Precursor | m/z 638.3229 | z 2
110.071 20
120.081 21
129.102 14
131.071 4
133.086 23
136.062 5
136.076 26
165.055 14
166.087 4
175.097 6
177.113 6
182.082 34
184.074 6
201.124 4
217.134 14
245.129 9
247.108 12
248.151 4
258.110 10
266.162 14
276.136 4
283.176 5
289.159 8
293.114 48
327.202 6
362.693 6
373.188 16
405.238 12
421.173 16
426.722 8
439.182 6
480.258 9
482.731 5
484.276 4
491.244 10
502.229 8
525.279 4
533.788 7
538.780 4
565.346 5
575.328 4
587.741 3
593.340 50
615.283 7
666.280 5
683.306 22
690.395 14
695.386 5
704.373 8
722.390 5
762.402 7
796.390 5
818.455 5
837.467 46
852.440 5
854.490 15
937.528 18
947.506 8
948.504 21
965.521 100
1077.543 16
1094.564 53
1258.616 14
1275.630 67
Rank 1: HKVDLPFQEY
ID confidence: almost certain
Modifications: none
Chemical formula: C60H86N14O17
Calculated mass: 1274.6295 Da
Precursor error: +1.3 ppm
Share of listed intensity explained: 67%
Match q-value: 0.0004
Protein's organism: Homo sapiens
Order taken from the database: H1-K2, V3-D4
Assignments:
imm. H: 110.071
imm. F: 120.081
imm. Y: 136.076
y1+: 182.082
internal PF-CO: 217.134
internal PF: 245.129
b2-H2O+: 248.151
internal QE: 258.110
b2+: 266.162
internal FQ: 276.136
y2-H2O+: 293.114
internal PFQ: 373.188
y3-H2O+: 421.173
y3+: 439.182
b4+: 480.258
internal PFQE: 502.229
b9-H2O++: 538.780
a5+: 565.346
b5-H2O+: 575.328
b5+: 593.340
y5-NH3+: 666.280
y5+: 683.306
b6+: 690.395
y6+: 796.390
b7+: 837.467
a8+: 937.528
b8-H2O+: 947.506
b8-NH3+: 948.504
b8+: 965.521
b9-NH3+: 1077.543
b9+: 1094.564

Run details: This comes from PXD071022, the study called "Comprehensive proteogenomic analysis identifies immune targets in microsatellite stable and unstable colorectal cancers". The sample under study is from Homo sapiens. Recorded for this sample: material: primary tumor tissue (colon); clinical group: colorectal adenocarcinoma; extract: HLA class I peptides (W6/32 immunoprecipitation). The experiment did not involve protease digestion of the sample. Instrument used: Orbitrap Ascend.